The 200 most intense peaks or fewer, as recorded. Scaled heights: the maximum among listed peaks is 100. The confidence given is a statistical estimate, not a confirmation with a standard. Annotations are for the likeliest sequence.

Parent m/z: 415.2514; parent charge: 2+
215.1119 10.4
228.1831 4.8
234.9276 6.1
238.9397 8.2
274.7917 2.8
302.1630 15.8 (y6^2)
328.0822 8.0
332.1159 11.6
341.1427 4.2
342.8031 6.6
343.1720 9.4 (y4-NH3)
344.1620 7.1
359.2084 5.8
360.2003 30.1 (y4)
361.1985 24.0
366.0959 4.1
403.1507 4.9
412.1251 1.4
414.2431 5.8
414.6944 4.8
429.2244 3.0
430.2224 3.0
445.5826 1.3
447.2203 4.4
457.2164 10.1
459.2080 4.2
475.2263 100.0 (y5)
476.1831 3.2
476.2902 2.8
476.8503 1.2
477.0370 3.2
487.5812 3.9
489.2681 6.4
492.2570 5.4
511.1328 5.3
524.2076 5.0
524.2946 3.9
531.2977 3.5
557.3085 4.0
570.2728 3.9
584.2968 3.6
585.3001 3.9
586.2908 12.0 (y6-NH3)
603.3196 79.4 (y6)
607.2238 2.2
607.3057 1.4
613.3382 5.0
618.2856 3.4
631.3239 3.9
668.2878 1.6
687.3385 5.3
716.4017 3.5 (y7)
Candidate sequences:
- LIKN(deam)GGAR 95%
Chemical formula: C35H64N12O11
Theoretical neutral mass: 828.4818 Da
Mass error: +7.8 ppm
Cleavages seen: 4 of 7
Organism: Brucella abortus
Measured neutral mass: 828.488 Da
Residues whose order the peaks leave open: G5-R8

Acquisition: The specimen is from Brucella abortus. Cells lysed with DDM buffer and sonicated; avidin blocking; MpcA-StrepTag affinity purification on MagStrep XT beads; FASP tryptic digestion; LC-MS/MS on a timsTOF Pro. The sample: material: cell lysate; extract: Strep-tag affinity pull-down of MpcA (MagStrep XT beads). Cleavage enzyme: trypsin. Instrument for these spectra: timsTOF Pro.